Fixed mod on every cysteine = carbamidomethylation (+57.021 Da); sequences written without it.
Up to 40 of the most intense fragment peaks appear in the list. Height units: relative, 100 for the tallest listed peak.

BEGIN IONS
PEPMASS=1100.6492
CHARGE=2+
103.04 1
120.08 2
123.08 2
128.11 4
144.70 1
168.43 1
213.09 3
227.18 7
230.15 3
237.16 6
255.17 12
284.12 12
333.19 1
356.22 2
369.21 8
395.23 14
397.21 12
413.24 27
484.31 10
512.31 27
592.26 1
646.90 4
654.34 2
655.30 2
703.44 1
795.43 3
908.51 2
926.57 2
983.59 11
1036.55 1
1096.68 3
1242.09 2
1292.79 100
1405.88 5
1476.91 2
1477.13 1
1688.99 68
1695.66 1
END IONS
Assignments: y12 (1292.79) | y16 (1688.99) | b4 (413.24) | b5 (512.31) | b4-H2O (395.23) | int PDAI (397.21) | b2 (255.17) | int PDA (284.12) | y9 (983.59) | a5 (484.31) | a2 (227.18) | b2-H2O (237.16) | y13 (1405.88) | a1 (128.11) | y12++ (646.90) | y10 (1096.68) | int PD (213.09) | b8 (795.43) | b3 (356.22) | y14 (1476.91) | y8 (926.57) | b9 (908.51) | y13++ (703.44)
Ranked matches:
1) (ac)-IVTGVPDAIPVIGSPLVELLR [fairly confident]
Modified residues: acetylation on the N-terminus
Calculated mass: 2199.2879 Da
Bond coverage: 10 of 20
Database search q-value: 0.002
Precursor neutral mass: 2199.284 Da

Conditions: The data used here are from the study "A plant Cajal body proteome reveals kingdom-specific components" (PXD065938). Taxonomy: Nicotiana benthamiana. Experimental condition: material: leaf nuclear fractions and isolated Cajal bodies; extract: fluorescence-activated sorted nuclei and particles, crosslink reversed; method: label-free, Orbitrap Exploris 480, top20 HCD; pooled peak list. Protease: trypsin. Multiply charged fragments may be listed at their singly charged m/z, since the data were charge-deconvoluted.